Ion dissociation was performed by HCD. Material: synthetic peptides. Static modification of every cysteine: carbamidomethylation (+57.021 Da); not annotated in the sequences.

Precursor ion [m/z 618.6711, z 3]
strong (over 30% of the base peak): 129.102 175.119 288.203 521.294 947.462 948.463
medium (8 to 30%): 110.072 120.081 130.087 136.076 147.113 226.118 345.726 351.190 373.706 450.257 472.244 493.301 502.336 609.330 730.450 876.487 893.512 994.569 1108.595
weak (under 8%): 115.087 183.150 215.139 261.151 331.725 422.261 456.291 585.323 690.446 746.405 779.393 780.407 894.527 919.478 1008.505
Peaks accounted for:
- y1+, 175.119
- y2+, 288.203
- y4+, 502.336
- y6+, 730.450
- y7+, 893.512
- y8+, 994.569
- y9+, 1108.595
- b3+, 351.190
- b4+, 450.257
- b5+, 521.294
- b5++, 261.151
- b7+, 746.405
- b7++, 373.706
- y7-NH3+, 876.487
- b9-H2O++, 472.244
- a4+, 422.261
- a5+, 493.301
- TI internal, 215.139
- PQ internal, 226.118
- imm(H), 110.072
- imm(Y), 136.076
Likeliest peptide: RGHVAPQNTYLDTIIR (very strong, 99%)
Elemental formula: C81H132N26O24 | Calculated mass: 1852.9908 Da | Precursor error: +0.4 ppm | Matched intensity: 59% | Observed mass: 1852.991 Da | Stretches of unproven order: R1-H3, P6-Q7, L11-D12, T13-I14